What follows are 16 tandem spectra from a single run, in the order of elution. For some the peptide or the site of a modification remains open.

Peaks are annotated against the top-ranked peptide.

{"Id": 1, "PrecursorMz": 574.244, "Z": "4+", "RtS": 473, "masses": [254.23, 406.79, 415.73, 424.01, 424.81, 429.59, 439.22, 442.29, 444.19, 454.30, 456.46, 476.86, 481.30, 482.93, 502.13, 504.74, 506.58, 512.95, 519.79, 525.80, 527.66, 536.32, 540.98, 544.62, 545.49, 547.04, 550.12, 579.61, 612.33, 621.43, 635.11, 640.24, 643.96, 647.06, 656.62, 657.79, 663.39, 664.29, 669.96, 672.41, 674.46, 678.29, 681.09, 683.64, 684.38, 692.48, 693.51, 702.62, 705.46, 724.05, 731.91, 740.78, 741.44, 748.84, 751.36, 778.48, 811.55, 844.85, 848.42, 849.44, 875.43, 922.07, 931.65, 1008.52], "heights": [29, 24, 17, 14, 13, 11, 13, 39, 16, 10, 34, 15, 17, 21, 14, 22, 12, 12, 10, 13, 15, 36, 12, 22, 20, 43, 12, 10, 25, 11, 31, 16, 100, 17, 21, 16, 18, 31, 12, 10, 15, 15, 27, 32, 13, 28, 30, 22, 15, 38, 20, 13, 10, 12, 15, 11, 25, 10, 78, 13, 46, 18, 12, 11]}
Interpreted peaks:
444.19 y3
664.29 y5
751.36 y6
848.42 y7
1008.52 y8
612.33 y10^2
692.48 y11^2
740.78 y12^2
875.43 y15^2
254.23 b2
674.46 b5
456.46 b8^2
536.32 b9^2
643.96 b11^2
724.05 b12^2
635.11 b11-H2O^2
849.44 y7 isotope
Peptide matches:
- RPYQEGT(-h2o)PC(cam)SQC(cam)PSGYHC(cam)K	moderate
- RPYQE(-h2o)GTPC(cam)SQC(cam)PSGYHC(cam)K	very weak

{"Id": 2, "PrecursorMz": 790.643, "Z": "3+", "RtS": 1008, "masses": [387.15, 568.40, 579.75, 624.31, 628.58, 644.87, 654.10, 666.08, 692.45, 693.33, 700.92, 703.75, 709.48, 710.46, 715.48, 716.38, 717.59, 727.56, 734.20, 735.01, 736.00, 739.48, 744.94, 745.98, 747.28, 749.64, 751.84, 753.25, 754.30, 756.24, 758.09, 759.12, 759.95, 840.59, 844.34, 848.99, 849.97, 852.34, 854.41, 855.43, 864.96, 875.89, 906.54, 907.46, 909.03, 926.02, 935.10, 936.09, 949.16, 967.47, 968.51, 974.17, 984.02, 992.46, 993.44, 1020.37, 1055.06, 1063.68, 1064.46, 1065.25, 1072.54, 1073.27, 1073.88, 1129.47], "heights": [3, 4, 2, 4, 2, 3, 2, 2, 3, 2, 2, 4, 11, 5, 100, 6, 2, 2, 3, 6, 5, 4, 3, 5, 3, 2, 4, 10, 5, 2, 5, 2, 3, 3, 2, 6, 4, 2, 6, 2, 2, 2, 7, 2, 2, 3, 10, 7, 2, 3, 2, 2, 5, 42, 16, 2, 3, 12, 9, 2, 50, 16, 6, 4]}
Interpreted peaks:
848.99 y14^2
906.54 y15^2
935.10 y16^2
992.46 y17^2
1072.54 y18^2
715.48 y18^3
753.25 y19^3
387.15 b3
1020.37 b18^2
709.48 y18-H2O^3
Peptide matches:
- LLC(cam)N(deam)GDNDC(cam)GDQSDEANC(cam)RR	moderate
- LLC(cam)NGDN(deam)DC(cam)GDQSDEANC(cam)RR	very weak

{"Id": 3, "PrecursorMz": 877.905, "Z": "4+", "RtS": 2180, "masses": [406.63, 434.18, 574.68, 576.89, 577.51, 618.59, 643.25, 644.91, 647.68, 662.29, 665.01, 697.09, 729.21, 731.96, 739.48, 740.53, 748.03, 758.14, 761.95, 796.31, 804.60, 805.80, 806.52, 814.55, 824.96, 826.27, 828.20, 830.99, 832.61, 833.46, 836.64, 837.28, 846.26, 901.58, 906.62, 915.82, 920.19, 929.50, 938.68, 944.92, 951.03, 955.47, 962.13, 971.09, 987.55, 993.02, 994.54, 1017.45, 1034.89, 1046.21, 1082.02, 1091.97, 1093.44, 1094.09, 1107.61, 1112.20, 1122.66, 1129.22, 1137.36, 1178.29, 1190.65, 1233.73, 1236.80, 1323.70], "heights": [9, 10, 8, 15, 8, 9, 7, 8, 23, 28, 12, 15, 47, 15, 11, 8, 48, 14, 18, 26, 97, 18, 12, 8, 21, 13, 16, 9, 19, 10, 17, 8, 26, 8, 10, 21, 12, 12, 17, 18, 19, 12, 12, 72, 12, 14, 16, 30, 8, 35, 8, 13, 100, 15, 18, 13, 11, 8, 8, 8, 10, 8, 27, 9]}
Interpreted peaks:
576.89 y9^2
804.60 y14^2
971.09 y17^2
1093.44 y19^2
729.21 y19^3
796.31 y21^3
1046.21 y28^3
906.62 b9
1122.66 b11
1323.70 b13
662.29 b13^2
951.03 b18^2
814.55 y7-H2O
1017.45 b10-H2O
Peptide matches:
- TSALSAKSC(cam)ESNSPFPVHPGTAEC(cam)C(cam)TKEGLER selected as M+1	strong

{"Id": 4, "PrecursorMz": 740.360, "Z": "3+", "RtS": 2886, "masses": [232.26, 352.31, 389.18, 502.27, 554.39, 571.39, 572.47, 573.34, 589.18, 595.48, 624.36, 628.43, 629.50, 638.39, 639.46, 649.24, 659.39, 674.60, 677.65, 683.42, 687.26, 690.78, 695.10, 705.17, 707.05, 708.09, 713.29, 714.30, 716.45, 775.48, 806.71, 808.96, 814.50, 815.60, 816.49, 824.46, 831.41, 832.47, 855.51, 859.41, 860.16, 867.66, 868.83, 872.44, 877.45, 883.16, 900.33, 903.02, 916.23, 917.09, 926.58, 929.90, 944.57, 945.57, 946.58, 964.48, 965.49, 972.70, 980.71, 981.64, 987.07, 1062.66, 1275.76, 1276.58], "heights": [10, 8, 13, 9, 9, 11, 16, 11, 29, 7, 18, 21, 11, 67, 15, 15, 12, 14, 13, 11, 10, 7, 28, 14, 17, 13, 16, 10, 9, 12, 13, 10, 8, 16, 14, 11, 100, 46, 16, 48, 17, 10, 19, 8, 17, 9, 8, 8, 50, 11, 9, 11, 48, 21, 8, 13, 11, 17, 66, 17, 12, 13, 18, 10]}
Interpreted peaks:
572.47 y5
659.39 y6
716.45 y7
831.41 y8
944.57 y9
628.43 y12^2
916.23 y17^2
980.71 y18^2
687.26 y19^3
389.18 b3
502.27 b4
877.45 b7
964.48 b8
1275.76 b11
638.39 b11^2
695.10 b12^2
824.46 b15^2
929.90 b17^2
554.39 y5-H2O
814.50 y8-NH3
926.58 y9-H2O
232.26 a2
589.18 b5 or b10^2
859.41 y16^2 or b7-H2O
832.47 y8 isotope
945.57 y9 isotope
1276.58 b11 isotope
Peptide matches:
- C(cam)VEISC(cam)KSPDVIN(deam)GSPISQK	very strong

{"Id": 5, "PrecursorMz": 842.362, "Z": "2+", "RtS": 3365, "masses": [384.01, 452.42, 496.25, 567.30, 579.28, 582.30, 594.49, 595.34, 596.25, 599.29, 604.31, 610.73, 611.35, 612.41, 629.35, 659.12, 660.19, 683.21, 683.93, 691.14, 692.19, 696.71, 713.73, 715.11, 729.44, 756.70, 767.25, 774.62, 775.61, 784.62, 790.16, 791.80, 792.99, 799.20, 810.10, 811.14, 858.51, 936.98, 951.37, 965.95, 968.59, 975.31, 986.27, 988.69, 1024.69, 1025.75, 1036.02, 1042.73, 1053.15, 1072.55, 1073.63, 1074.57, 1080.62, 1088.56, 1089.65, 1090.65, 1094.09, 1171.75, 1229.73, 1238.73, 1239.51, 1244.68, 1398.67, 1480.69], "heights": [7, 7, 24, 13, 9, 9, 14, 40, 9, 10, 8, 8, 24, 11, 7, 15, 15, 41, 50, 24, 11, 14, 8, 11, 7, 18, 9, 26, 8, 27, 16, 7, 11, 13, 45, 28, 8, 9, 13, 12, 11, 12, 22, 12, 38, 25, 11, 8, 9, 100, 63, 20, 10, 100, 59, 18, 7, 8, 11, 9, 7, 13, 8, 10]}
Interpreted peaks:
951.37 y8
1080.62 y9
1238.73 y11
1398.67 y12
604.31 b6
1480.69 b13
610.73 y11-H2O^2
Peptide matches:
- ATLC(cam)SAEVC(cam)QC(cam)AEGK	moderate

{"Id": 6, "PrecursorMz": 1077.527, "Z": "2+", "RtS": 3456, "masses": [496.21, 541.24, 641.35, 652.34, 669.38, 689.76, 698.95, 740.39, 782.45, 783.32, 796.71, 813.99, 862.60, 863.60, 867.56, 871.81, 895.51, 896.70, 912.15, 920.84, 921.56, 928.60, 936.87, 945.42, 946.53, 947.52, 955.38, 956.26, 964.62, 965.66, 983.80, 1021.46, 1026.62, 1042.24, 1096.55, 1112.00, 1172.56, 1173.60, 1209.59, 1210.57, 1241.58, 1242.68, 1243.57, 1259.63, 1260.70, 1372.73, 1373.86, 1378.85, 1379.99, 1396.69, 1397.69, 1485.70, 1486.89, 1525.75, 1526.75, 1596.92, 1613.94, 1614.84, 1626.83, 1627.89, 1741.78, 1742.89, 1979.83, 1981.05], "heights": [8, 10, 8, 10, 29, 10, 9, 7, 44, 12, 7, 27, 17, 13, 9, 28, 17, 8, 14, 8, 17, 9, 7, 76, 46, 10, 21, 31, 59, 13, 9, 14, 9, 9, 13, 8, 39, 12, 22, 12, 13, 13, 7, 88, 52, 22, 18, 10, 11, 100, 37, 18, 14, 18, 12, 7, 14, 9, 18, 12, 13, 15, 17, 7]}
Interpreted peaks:
541.24 y5
669.38 y6
782.45 y7
945.42 y8
1172.56 y10
1259.63 y11
1396.69 y12
698.95 y12^2
1525.75 y13
1626.83 y14
813.99 y14^2
1741.78 y15
920.84 y16^2
964.62 y17^2
895.51 b8
1096.55 b10
1209.59 b11
1372.73 b12
1485.70 b13
1613.94 b14
1979.83 b18
652.34 y6-NH3
1241.58 y11-H2O
1242.68 y11-NH3
862.60 y15-H2O^2
912.15 y16-H2O^2
740.39 b7-H2O
1596.92 b14-NH3
867.56 a8
783.32 y7 isotope
896.70 b8 isotope
946.53 y8 isotope
1173.60 y10 isotope
1210.57 b11 isotope
1243.57 y11-NH3 isotope
1260.70 y11 isotope
1373.86 b12 isotope
1397.69 y12 isotope
1486.89 b13 isotope
1526.75 y13 isotope
1614.84 b14 isotope
1627.89 y14 isotope
1742.89 y15 isotope
Peptide matches:
- LISVDTEHSNIYLQN(-nh3)GPDR	moderate

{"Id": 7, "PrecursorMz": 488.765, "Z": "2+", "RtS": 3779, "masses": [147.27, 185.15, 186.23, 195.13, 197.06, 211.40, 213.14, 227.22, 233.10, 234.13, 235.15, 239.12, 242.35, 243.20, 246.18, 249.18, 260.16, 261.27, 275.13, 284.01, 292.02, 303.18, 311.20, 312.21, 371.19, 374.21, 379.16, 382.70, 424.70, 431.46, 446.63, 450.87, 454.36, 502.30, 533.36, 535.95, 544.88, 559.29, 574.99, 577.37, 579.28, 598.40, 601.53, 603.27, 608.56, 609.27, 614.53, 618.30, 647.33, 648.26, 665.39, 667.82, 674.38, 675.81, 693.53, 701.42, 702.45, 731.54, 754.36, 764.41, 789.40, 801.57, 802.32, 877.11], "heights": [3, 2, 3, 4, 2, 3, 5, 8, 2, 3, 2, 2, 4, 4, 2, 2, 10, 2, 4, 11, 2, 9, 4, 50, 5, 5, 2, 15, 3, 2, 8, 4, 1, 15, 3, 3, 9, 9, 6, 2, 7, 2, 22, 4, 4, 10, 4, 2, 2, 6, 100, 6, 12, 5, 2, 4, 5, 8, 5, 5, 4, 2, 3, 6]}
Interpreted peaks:
246.18 y2
303.18 y3
374.21 y4
502.30 y5
665.39 y6
764.41 y7
382.70 y7^2
213.14 b2
312.21 b3
603.27 b5
674.38 b6
195.13 b2-H2O
185.15 a2
Peptide matches:
- (fo)-LAVYQAGAR	strong

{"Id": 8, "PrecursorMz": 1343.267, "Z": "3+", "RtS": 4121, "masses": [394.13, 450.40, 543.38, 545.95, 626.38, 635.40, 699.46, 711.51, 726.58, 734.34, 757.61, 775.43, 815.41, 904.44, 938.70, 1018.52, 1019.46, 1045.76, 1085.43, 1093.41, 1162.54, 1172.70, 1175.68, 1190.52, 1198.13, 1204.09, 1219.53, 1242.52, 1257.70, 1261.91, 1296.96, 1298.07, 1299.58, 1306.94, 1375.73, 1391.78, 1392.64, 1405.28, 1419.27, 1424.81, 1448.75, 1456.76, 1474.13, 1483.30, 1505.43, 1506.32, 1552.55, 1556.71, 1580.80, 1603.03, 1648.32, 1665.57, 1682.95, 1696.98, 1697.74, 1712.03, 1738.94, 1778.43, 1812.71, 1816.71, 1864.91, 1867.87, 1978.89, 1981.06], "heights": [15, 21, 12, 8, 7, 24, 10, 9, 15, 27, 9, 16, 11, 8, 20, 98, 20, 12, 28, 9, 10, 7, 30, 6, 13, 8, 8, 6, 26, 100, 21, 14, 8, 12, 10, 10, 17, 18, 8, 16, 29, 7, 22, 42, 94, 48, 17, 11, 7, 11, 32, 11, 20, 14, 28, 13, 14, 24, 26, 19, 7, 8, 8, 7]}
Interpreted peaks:
635.40 y5
1018.52 y9
1391.78 y12
1867.87 y16
1175.68 y30^3
1219.53 b11
1204.09 b21^2
1448.75 b25^2
1505.43 b26^2
1696.98 b30^2
1778.43 b31^2
1978.89 y17-NH3
1812.71 b32-H2O^2
904.44 y8-NH3 or y23^3
1261.91 b22^2 or y32^3
1299.58 y22^2 or b12-NH3
1019.46 y9 isotope
Peptide matches:
- GDAVC(cam)TESGWRPLPSC(cam)EEKSC(cam)DNPYIPNGDYSPLR selected as M+1	weak
- GDAVC(cam)TESGWRPLPSC(cam)EEKSC(cam)DNPYIPN(deam)GDYSPLR	very weak
- GDAVC(cam)TESGWRPLPSC(cam)EEKSC(cam)DN(deam)PYIPNGDYSPLR	very weak

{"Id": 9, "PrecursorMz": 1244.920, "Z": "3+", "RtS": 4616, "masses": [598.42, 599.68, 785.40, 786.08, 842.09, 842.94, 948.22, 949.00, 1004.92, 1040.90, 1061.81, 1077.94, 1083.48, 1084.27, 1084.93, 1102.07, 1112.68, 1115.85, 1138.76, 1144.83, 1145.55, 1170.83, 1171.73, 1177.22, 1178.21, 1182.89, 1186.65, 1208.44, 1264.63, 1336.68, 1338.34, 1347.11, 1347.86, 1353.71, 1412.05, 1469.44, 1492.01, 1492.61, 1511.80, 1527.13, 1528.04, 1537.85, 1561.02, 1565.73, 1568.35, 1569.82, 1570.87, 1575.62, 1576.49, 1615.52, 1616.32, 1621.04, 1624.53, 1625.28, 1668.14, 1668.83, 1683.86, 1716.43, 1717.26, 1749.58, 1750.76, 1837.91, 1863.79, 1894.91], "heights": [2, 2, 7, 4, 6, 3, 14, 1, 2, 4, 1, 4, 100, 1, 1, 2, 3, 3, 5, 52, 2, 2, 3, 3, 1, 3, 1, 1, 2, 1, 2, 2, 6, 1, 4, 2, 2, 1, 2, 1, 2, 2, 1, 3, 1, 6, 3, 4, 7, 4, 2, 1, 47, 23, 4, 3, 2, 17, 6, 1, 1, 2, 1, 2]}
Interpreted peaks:
1569.82 y13
785.40 y13^2
842.09 y14^2
1894.91 y16
948.22 y16^2
1347.11 y23^2
1412.05 y24^2
1492.01 y25^2
1575.62 y27^2
1624.53 y28^2
1083.48 y28^3
1668.14 y29^2
1716.43 y30^2
1144.83 y30^3
1182.89 y31^3
1837.91 b16
1570.87 y13 isotope
Peptide matches:
- WNPSPPAC(cam)EPNSC(cam)INLPDIPHASWETYPRPTK selected as M+1	strong

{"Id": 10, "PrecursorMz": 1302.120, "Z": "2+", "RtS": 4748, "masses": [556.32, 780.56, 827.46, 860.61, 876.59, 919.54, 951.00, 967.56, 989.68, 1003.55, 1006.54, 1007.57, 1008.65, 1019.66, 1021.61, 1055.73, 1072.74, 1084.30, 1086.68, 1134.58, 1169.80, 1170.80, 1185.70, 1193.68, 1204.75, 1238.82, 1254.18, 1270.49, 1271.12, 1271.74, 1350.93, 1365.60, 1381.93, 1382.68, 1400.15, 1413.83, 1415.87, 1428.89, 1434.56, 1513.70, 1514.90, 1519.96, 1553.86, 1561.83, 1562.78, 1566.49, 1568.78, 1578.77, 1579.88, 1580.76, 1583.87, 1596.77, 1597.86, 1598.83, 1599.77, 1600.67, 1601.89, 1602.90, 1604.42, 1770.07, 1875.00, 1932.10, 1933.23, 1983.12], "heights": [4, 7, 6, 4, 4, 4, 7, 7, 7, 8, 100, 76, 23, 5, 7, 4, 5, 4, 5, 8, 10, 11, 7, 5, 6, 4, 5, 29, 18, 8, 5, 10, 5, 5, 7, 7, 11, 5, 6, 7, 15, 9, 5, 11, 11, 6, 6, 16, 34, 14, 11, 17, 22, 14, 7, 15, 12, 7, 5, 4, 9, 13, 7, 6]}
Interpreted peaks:
780.56 y7
1006.54 y9
1169.80 y10
1270.49 y11
1513.70 y13
1600.67 y14
1204.75 b11
1596.77 b14
1583.87 y14-NH3
1415.87 b13-H2O
1578.77 b14-H2O
1579.88 b14-NH3
1568.78 a14
1007.57 y9 isotope
1580.76 b14-NH3 isotope
Peptide matches:
- NTEILTGSWSDQTYPEGTQAIYK selected as M+1	moderate

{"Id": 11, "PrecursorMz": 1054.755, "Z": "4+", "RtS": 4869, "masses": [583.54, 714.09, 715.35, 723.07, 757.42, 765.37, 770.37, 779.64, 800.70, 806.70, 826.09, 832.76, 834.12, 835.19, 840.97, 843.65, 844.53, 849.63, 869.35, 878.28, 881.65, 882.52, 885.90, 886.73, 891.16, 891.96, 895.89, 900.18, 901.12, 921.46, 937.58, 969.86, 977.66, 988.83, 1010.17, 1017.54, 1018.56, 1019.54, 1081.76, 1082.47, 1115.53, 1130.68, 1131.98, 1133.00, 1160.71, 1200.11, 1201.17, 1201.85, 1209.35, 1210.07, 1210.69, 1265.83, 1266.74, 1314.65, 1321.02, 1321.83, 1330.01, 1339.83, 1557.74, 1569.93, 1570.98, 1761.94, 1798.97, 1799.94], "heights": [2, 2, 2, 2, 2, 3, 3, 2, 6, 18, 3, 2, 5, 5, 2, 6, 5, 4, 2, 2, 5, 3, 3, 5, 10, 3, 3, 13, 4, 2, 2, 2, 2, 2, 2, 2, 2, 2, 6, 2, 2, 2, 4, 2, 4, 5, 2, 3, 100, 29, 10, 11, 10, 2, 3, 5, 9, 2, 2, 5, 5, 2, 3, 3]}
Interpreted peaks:
921.46 y7
881.65 y15^2
1081.76 y19^2
1131.98 y20^2
1160.71 y21^2
1209.35 y22^2
806.70 y22^3
1265.83 y23^2
1330.01 y24^2
1115.53 b10
1557.74 b15
1798.97 b17
900.18 b17^2
757.42 y6-NH3
1200.11 y22-H2O^2
891.16 b17-H2O^2
1799.94 b17 isotope
Peptide matches:
- TPFVTHPGYDTGNGIQLPGTSGQQPSVGQQMIFEEHGFR selected as M+1	weak
- TPFVTHPGYDTGN(deam)GIQLPGTSGQQPSVGQQMIFEEHGFR	very weak
- TPFVTHPGYDTGNGIQ(deam)LPGTSGQQPSVGQQMIFEEHGFR	very weak

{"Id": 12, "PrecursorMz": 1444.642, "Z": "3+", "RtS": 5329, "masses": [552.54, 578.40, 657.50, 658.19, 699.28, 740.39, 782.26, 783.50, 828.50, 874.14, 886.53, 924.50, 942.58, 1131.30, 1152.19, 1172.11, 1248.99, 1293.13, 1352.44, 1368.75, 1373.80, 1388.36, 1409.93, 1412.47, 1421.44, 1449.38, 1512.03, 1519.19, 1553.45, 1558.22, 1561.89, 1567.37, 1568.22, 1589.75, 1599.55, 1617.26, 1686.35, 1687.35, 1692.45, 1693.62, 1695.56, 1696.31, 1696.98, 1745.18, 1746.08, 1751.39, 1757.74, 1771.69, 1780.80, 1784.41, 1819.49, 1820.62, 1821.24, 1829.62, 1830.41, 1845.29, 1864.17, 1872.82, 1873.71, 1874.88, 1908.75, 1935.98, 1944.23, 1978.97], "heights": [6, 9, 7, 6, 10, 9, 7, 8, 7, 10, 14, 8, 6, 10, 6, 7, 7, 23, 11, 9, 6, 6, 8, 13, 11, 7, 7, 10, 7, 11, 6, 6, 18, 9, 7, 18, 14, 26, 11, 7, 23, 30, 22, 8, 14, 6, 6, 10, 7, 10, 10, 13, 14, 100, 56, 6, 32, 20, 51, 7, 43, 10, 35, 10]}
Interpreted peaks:
886.53 y8
1561.89 y13
1567.37 y26^2
1695.56 y29^2
1745.18 y30^2
1780.80 y31^2
1829.62 y32^2
1872.82 y33^2
1248.99 y33^3
1908.75 y34^2
1944.23 y35^2
942.58 b11
1558.22 y26-H2O^2
657.50 b8-H2O
924.50 b11-H2O
1589.75 b30-H2O^2
1864.17 y33-H2O^2 or y33-NH3^2
Peptide matches:
- GISTSAASPAVGTVGMDMDEDDDFSKWN(deam)FYYSPQSSPDKK	moderate

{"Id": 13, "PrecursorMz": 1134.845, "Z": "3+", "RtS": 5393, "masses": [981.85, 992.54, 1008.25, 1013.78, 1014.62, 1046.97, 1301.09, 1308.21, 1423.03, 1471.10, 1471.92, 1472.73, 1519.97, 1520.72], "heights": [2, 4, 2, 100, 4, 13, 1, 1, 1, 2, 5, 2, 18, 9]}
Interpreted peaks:
1519.97 y25^2
1013.78 y25^3
1046.97 b18-H2O^2 or y26^3
Peptide matches:
- TYVPPPFSQDLFTFHADM(ox)C(cam)QSQNEELQR selected as M+1	very weak
- TYVPPPFSQDLFTFHADM(ox)C(cam)QSQN(deam)EELQR	very weak
- TYVPPPFSQDLFTFHADM(ox)C(cam)Q(deam)SQNEELQR	very weak
- TYVPPPFSQ(deam)DLFTFHADM(ox)C(cam)QSQNEELQR	very weak

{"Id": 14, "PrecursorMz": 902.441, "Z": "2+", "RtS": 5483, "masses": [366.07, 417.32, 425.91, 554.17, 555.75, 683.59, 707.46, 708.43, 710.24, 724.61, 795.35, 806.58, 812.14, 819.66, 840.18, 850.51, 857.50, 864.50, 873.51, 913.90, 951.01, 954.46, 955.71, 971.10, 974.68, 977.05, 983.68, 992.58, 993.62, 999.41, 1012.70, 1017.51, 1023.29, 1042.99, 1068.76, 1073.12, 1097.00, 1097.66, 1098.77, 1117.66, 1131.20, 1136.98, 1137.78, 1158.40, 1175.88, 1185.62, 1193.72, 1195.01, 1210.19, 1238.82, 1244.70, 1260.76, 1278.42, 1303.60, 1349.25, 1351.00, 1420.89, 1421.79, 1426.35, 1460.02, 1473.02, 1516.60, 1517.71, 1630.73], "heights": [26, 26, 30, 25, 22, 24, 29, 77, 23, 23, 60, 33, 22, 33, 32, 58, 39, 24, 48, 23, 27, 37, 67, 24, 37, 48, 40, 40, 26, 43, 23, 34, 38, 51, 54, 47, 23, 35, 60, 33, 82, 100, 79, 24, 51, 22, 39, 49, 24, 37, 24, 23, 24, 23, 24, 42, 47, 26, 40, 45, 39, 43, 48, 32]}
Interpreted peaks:
707.46 y6
806.58 y7
992.58 y8
1420.89 y12
683.59 b6
1097.66 b9
1260.76 b10
1516.60 b13
366.07 b3-H2O
993.62 y8 isotope
1421.79 y12 isotope
1517.71 b13 isotope
Peptide matches:
- (fo)-NLQNNAEWVYQGAIR	very weak

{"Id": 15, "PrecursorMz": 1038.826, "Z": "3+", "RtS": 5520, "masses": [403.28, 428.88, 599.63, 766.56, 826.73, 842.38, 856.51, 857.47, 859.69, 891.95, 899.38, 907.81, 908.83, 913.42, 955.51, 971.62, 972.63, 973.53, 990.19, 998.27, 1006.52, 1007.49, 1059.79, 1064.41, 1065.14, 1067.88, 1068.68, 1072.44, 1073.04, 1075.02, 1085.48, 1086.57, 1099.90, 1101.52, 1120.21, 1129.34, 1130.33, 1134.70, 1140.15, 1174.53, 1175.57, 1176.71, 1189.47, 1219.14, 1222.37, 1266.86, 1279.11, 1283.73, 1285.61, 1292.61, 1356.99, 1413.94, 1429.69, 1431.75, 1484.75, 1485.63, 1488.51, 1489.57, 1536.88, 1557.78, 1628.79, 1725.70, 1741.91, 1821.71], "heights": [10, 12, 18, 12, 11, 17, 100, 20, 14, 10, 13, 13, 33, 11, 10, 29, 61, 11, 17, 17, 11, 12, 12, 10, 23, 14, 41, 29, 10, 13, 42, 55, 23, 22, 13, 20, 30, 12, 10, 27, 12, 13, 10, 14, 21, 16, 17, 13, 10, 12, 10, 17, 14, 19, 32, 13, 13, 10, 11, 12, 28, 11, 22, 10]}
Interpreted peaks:
403.28 y3
599.63 y5
856.51 y7
428.88 y7^2
971.62 y8
859.69 b7
972.63 b8
1085.48 b9
1130.33 b20^2
1356.99 b24^2
955.51 b8-NH3
1068.68 b9-NH3
1283.73 b11-NH3
1072.44 y19^2 or b19^2
857.47 y7 isotope
973.53 b8 isotope
Peptide matches:
- LQETSNWLLSQQQAD(-h2o)GSFQDPC(cam)PVLDR	very weak
- LQETSNWLLSQQQADGS(-h2o)FQDPC(cam)PVLDR	very weak

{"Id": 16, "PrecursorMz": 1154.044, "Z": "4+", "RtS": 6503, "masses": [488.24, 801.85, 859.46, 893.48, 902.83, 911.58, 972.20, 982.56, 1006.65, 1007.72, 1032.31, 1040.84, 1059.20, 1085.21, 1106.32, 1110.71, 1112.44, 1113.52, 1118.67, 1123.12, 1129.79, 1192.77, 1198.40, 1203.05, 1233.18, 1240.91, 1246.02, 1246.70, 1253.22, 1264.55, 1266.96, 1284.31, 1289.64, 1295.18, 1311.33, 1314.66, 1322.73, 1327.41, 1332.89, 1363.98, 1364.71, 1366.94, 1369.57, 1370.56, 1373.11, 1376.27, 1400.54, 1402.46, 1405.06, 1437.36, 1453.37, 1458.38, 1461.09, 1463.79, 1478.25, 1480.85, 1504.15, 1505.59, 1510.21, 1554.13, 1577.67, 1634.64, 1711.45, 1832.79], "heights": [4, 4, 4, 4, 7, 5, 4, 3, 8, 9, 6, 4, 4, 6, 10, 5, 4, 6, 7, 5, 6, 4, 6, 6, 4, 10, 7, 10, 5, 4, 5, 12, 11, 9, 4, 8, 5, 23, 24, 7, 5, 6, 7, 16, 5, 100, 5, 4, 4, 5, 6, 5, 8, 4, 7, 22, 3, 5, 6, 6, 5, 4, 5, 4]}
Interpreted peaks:
488.24 y4
893.48 y7
1480.85 y12
911.58 y15^2
1634.64 y28^2
1240.91 b33^3
1006.65 y8 or b27^3
1106.32 b30-NH3^3 or b30-H2O^3
Peptide matches:
- LEPGKEYLIMGLDGATYDLEGHPQYLLDSNSWIEEM(ox)PSER selected as M+1	moderate
- LEPGKEYLIMGLDGATYDLEGHPQYLLDSN(deam)SWIEEM(ox)PSER	very weak
- LEPGKEYLIMGLDGATYDLEGHPQ(deam)YLLDSNSWIEEM(ox)PSER	very weak

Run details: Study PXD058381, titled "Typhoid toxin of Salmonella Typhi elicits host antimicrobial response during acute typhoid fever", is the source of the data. Sample origin: Homo sapiens. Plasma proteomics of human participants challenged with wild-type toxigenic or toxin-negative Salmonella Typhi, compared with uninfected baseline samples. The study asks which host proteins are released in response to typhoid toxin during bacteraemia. Sample conditions: material: blood plasma, immunodepleted of 14 abundant proteins. The peptides result from digestion with trypsin. Which instrument and fragmentation? LTQ Orbitrap Elite and CID. Low-resolution MS/MS; allow 0.5 m/z on fragment masses.